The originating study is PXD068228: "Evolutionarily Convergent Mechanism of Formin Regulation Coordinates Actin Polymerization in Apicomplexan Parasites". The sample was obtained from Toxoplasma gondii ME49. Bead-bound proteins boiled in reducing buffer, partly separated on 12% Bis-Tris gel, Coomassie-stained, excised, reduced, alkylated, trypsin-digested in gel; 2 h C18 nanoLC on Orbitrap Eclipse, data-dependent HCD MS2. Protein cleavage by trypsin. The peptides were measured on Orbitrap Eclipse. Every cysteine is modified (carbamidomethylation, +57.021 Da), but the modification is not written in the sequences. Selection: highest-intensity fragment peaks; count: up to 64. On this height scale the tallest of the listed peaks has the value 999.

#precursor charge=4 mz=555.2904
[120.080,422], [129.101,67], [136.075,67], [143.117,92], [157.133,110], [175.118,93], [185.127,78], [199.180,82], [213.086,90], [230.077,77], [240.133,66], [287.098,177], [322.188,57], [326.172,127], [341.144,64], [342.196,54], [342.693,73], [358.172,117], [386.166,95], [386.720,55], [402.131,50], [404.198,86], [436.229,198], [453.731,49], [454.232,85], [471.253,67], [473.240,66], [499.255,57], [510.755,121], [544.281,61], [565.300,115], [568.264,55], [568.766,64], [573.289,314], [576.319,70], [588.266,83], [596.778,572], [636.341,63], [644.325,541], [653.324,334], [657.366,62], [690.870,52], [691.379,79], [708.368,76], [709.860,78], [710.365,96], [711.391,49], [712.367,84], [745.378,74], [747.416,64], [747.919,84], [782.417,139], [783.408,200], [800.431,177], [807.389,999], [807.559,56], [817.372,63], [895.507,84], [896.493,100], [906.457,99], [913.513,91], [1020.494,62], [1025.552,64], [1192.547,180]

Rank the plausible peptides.
QKPDLFALLGDNVYAHNFR
Probability: 99%

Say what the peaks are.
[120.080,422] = b2-H2O++, [129.101,67] = ?, [136.075,67] = immonium Y, [143.117,92] = ?, [157.133,110] = AL-CO internal, [175.118,93] = y1, [185.127,78] = AL internal, [199.180,82] = ?, [213.086,90] = PD internal, [230.077,77] = DN internal, [240.133,66] = b2-NH3, [287.098,177] = GDN internal, [322.188,57] = y2, [326.172,127] = PDL internal, [341.144,64] = ?, [342.196,54] = ?, [342.693,73] = ?, [358.172,117] = ?, [386.166,95] = GDNV internal, [386.720,55] = ?, [402.131,50] = ?, [404.198,86] = y6++, [436.229,198] = y3, [453.731,49] = y7++, [454.232,85] = ?, [471.253,67] = ?, [473.240,66] = PDLF internal, [499.255,57] = ?, [510.755,121] = y8++, [544.281,61] = ?, [565.300,115] = b5-NH3, [568.264,55] = y9++, [568.766,64] = y9++ 13C, [573.289,314] = y4, [576.319,70] = ?, [588.266,83] = y10-NH3++, [596.778,572] = y10++, [636.341,63] = ?, [644.325,541] = y5, [653.324,334] = y11++, [657.366,62] = ?, [690.870,52] = ?, [691.379,79] = ?, [708.368,76] = ?, [709.860,78] = y12++, [710.365,96] = y12++ 13C, [711.391,49] = ?, [712.367,84] = b6-NH3, [745.378,74] = y13++, [747.416,64] = ?, [747.919,84] = ?, [782.417,139] = b7-H2O, [783.408,200] = b7-NH3, [800.431,177] = b7, [807.389,999] = y6, [807.559,56] = ?, [817.372,63] = ?, [895.507,84] = b8-H2O, [896.493,100] = b8-NH3, [906.457,99] = y7, [913.513,91] = b8, [1020.494,62] = y8, [1025.552,64] = ?, [1192.547,180] = y10

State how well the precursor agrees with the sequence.
Calculated m/z 555.2905 implies an error of -0.3 ppm.